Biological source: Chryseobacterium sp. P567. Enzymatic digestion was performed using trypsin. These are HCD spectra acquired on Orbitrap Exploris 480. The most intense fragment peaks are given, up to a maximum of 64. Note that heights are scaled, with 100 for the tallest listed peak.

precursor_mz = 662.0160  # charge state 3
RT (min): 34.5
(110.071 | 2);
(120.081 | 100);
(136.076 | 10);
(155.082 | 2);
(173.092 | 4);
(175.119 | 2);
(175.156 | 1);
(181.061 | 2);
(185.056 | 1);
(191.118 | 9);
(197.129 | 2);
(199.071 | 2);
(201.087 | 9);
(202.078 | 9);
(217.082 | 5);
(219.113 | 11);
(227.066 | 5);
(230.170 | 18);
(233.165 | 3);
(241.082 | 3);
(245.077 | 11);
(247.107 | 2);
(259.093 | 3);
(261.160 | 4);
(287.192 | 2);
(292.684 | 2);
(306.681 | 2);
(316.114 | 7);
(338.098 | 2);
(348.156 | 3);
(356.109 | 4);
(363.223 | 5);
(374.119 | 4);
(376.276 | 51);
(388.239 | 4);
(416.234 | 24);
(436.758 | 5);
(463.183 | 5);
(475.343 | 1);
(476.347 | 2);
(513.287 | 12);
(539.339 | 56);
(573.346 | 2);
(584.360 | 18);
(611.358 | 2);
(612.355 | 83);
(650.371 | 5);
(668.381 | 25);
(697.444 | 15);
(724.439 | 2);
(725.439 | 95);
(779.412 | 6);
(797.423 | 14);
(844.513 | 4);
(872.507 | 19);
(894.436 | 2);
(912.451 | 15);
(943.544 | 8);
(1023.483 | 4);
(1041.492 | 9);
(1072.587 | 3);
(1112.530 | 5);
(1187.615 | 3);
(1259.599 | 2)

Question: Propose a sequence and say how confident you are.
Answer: (+229.16)-GEPVIFAEDEEYK(+229.16)
Confidence: 99%
Other candidates: nothing close

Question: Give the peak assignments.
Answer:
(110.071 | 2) n/a;
(120.081 | 100) immonium F;
(136.076 | 10) immonium Y;
(155.082 | 2) n/a;
(173.092 | 4) int AE-CO;
(175.119 | 2) n/a;
(175.156 | 1) n/a;
(181.061 | 2) n/a;
(185.056 | 1) n/a;
(191.118 | 9) int FA-CO;
(197.129 | 2) int PV;
(199.071 | 2) n/a;
(201.087 | 9) int AE;
(202.078 | 9) n/a;
(217.082 | 5) int ED-CO;
(219.113 | 11) int FA;
(227.066 | 5) int ED-H2O;
(230.170 | 18) tag ion;
(233.165 | 3) int IF-CO;
(241.082 | 3) int EE-H2O;
(245.077 | 11) int ED;
(247.107 | 2) n/a;
(259.093 | 3) int EE;
(261.160 | 4) int IF;
(287.192 | 2) b1;
(292.684 | 2) n/a;
(306.681 | 2) n/a;
(316.114 | 7) int AED;
(338.098 | 2) n/a;
(348.156 | 3) int FAE;
(356.109 | 4) int EDE-H2O;
(363.223 | 5) n/a;
(374.119 | 4) int EDE;
(376.276 | 51) y1;
(388.239 | 4) a2;
(416.234 | 24) b2;
(436.758 | 5) n/a;
(463.183 | 5) int FAED;
(475.343 | 1) n/a;
(476.347 | 2) n/a;
(513.287 | 12) b3;
(539.339 | 56) y2;
(573.346 | 2) n/a;
(584.360 | 18) a4;
(611.358 | 2) n/a;
(612.355 | 83) b4;
(650.371 | 5) y3-H2O;
(668.381 | 25) y3;
(697.444 | 15) a5;
(724.439 | 2) n/a;
(725.439 | 95) b5;
(779.412 | 6) y4-H2O;
(797.423 | 14) y4;
(844.513 | 4) a6;
(872.507 | 19) b6;
(894.436 | 2) y5-H2O;
(912.451 | 15) y5;
(943.544 | 8) b7;
(1023.483 | 4) y6-H2O;
(1041.492 | 9) y6;
(1072.587 | 3) b8;
(1112.530 | 5) y7;
(1187.615 | 3) b9;
(1259.599 | 2) y8

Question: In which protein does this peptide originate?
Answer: acetyl-CoA C-acetyltransferase (EU348_02640, A0A411DIA1, Chryseobacterium indologenes), residues 208 to 220; the same sequence is also encoded elsewhere (other genes: 1).

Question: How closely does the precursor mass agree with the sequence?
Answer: The theoretical value, m/z 662.0154, yields a relative error of +1.0 ppm.

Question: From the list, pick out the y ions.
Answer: y1, y2, y3, y4, y5, y6, y7 and y8.

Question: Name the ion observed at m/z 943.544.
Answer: That's b7 at m/z 943.544, in other words the first 7 residues (GEPVIFA), charge 1+.